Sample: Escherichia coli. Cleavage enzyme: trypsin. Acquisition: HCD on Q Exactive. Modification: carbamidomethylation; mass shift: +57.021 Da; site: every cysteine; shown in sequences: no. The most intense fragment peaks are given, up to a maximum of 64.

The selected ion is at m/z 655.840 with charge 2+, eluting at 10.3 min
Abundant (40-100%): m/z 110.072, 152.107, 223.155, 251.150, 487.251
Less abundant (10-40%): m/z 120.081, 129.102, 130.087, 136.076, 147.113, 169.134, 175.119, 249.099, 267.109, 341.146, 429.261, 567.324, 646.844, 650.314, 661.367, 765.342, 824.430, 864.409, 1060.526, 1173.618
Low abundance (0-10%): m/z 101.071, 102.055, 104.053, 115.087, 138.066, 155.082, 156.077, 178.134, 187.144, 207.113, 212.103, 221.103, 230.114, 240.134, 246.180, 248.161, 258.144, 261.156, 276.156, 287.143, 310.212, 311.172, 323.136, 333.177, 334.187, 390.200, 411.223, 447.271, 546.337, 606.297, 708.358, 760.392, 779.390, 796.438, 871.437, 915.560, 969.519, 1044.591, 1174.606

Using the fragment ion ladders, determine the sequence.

The precursor m/z of 655.840 at charge 2+ translates to a neutral mass of 1309.665 Da.

From a start of water plus a proton (19.018), the y ions read from the C-terminal end:
y1 147.113: +128.095 = K
y2 276.156: +129.043 = E
y3 333.177: +57.021 = G
y4 390.200: +57.023 = G
y5 487.251: +97.051 = P
y6 650.314: +163.063 = Y
y7 765.342: +115.028 = D
y8 864.409: +99.067 = V
y 1060.526: +196.117 = a gap, perhaps P + V
y 1173.618: +113.092 = L/I
From: last y ion; to: whole peptide (MH+); difference: 137.05 = H

b ions read from the N-terminal end; the starting point is a proton (1.007):
b2 251.150: +250.143 = a gap, perhaps H + L/I
b 447.271: +196.121 = a gap, perhaps P + V
b 546.337: +99.066 = V
b 661.367: +115.030 = D
b 824.430: +163.063 = Y

These steps get as far as HL<gap 196.121>VDYPGGEK, leaving the gaps open. Mass does not tell L from I, so L stands for either.

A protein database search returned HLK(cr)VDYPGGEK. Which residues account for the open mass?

196.121 = K(cr) (calculated 196.121)
Total: 1309.667 Da calculated, 1309.665 Da from the precursor.

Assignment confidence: highly likely
Assigned peaks: 102.055 = immonium E, 110.072 = immonium H, 129.102 = y1-H2O, 130.087 = y1-NH3, 136.076 = immonium Y, 147.113 = y1, 155.082 = internal-PG, 212.103 = internal-PGG, 223.155 = a2, 251.150 = b2, 258.144 = y2-H2O, 276.156 = y2, 310.212 = internal-LK(cr), 333.177 = y3, 341.146 = internal-PGGE, 390.200 = y4, 411.223 = internal-K(cr)VD, 429.261 = b3-H2O, 447.271 = b3, 487.251 = y5, 546.337 = b4, 650.314 = y6, 661.367 = b5, 765.342 = y7, 796.438 = a6, 824.430 = b6, 864.409 = y8, 1060.526 = y9, 1173.618 = y10